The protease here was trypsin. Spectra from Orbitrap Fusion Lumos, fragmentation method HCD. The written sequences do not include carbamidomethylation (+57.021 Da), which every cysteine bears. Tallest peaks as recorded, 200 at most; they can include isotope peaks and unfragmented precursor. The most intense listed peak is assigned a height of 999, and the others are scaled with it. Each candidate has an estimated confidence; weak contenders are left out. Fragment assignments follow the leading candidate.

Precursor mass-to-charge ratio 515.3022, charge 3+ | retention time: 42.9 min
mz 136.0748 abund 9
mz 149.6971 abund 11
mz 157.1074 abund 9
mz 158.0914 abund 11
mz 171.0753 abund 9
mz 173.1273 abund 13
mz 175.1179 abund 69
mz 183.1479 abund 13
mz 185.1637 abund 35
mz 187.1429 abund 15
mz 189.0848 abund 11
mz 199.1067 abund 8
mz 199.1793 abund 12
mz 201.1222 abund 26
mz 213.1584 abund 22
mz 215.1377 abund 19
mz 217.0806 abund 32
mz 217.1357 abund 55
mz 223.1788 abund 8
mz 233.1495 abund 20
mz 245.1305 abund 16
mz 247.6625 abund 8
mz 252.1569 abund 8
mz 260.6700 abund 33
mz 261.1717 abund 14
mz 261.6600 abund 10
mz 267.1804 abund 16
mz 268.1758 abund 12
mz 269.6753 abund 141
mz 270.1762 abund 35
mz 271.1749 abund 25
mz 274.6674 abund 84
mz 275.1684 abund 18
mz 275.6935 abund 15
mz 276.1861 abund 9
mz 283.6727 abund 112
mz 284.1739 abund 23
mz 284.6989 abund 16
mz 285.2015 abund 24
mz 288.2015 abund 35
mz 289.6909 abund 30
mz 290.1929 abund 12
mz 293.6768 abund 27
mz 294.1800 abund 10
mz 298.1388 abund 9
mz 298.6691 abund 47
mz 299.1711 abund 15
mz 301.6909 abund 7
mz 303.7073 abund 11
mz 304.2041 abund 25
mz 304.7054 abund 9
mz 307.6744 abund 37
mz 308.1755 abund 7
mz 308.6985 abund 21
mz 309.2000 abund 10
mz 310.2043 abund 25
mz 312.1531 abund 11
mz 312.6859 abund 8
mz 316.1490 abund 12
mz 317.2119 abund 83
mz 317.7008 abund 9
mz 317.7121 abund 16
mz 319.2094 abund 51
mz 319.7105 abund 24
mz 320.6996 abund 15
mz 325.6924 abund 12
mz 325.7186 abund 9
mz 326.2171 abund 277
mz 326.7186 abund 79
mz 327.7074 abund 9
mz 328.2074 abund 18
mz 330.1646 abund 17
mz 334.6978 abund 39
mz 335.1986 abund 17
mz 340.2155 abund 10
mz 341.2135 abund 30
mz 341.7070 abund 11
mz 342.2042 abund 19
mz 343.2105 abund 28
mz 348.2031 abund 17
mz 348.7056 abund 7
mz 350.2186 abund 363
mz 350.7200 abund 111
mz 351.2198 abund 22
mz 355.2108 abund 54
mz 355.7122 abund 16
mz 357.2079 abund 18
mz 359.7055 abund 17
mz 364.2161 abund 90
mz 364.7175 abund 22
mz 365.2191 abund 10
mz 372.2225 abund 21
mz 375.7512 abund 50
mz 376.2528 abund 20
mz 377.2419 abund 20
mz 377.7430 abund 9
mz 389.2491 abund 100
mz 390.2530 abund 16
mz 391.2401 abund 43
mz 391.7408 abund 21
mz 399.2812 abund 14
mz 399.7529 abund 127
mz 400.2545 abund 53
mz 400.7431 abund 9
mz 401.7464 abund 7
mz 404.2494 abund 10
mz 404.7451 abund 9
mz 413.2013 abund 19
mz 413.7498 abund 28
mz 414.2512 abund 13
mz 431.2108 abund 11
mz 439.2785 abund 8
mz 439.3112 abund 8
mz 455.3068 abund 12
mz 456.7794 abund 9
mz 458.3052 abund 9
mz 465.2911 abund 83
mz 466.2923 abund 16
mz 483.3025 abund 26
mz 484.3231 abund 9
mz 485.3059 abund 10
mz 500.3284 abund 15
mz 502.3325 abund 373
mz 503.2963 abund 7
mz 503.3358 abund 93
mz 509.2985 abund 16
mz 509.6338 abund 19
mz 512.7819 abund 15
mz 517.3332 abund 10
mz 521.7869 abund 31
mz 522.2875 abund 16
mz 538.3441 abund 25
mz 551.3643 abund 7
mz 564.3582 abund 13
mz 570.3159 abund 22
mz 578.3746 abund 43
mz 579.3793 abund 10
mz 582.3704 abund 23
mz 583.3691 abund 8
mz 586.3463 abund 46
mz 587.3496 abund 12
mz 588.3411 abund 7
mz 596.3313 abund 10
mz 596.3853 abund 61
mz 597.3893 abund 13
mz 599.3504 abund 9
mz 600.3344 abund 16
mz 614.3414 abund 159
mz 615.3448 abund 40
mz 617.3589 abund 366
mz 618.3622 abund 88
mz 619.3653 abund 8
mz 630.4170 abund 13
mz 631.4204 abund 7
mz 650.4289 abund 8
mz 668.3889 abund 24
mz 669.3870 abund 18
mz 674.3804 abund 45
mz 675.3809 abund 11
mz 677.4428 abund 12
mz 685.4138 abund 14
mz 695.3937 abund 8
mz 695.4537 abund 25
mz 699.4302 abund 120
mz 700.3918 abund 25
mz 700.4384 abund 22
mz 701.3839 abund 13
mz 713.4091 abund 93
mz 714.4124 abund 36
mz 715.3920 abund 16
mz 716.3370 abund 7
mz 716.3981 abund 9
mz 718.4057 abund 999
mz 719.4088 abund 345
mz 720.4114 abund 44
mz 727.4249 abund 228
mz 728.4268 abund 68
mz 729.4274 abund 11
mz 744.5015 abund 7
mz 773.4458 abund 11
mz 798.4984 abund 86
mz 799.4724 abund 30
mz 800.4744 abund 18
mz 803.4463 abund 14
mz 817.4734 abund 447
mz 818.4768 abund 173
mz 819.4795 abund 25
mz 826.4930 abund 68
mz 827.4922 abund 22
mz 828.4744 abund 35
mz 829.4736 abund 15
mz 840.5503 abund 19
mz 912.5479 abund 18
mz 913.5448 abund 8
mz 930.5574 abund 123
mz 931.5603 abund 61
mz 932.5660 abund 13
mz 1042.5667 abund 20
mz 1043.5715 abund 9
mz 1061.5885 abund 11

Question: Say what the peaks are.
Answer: 718.4057: y6, 817.4734: y7, 502.3325: y4, 617.3589: y5, 719.4088: y6 isotope, 727.4249: b6, 818.4768: y7 isotope, 614.3414: b5, 930.5574: y8, 699.4302: a6, 389.2491: y3, 503.3358: y4 isotope, 364.2161: b6²⁺, 618.3622: y5 isotope, 798.4984: a7, 465.2911: b4-H2O, 175.1179: y1, 728.4268: b6 isotope, 826.4930: b7, 931.5603: y8 isotope, 217.1357: int(ML-CO), 355.2108: b6-H2O²⁺, 298.6691: b5-H2O²⁺, 586.3463: a5, 720.4114: y6 2nd isotope, 615.3448: b5 isotope, 307.6744: b5²⁺, 185.1637: int(LV-CO), 288.2015: y2, 217.0806: int(TD), 521.7869: b9²⁺, 413.7498: b7²⁺, 201.1222: int(VT), 483.3025: b4, 271.1749: y2-NH3, 700.3918: y6-H2O, 819.4795: y7 2nd isotope, 285.2015: b2, 700.4384: a6 isotope, 364.7175: b6²⁺ isotope, 213.1584: int(LV), 827.4922: b7 isotope, 372.2225: y3-NH3, 1042.5667: b9, 233.1495: b4-H2O²⁺, 509.6338: p-H2O³⁺ isotope, 215.1377: int(LT), 912.5479: y8-H2O, 359.7055: y6²⁺, 330.1646: int(TDL), 245.1305: int(ML), 509.2985: p-H2O³⁺, 390.2530: y3 isotope, 466.2923: b4-H2O isotope, 522.2875: b9²⁺ isotope, 600.3344: y5-NH3, 355.7122: b6-H2O²⁺ isotope, 299.1711: b5-H2O²⁺ isotope, 512.7819: b9-H2O²⁺, 187.1429: int(LT-CO), 932.5660: y8 2nd isotope, 173.1273: int(VT-CO), 701.3839: y6-NH3, 414.2512: b7²⁺ isotope, 268.1758: b2-NH3, 587.3496: a5 isotope, 316.1490: int(VTD), 455.3068: a4, 158.0914: y1-NH3, 189.0848: int(TD-CO), 312.1531: int(TDL-H2O), 1061.5885: y9, 431.2108: int(TDLT), 729.4274: b6 2nd isotope, 365.2191: b6²⁺ 2nd isotope, 596.3313: b5-H2O, 485.3059: y4-NH3, 599.3504: y5-H2O, 1043.5715: b9 isotope, 298.1388: int(VTD-H2O), 484.3231: y4-H2O, 456.7794: y8-H2O²⁺, 157.1074: y1-H2O, 404.7451: b7-H2O²⁺, 199.1067: int(PT), 913.5448: y8-H2O isotope, 619.3653: y5 2nd isotope, 308.1755: b5²⁺ isotope

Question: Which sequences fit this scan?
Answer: RKPTMLVTDLTLR - near certain, 99%

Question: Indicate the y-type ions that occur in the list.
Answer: y1, y2, y3, y4, y5, y6, y7, y8 and y9.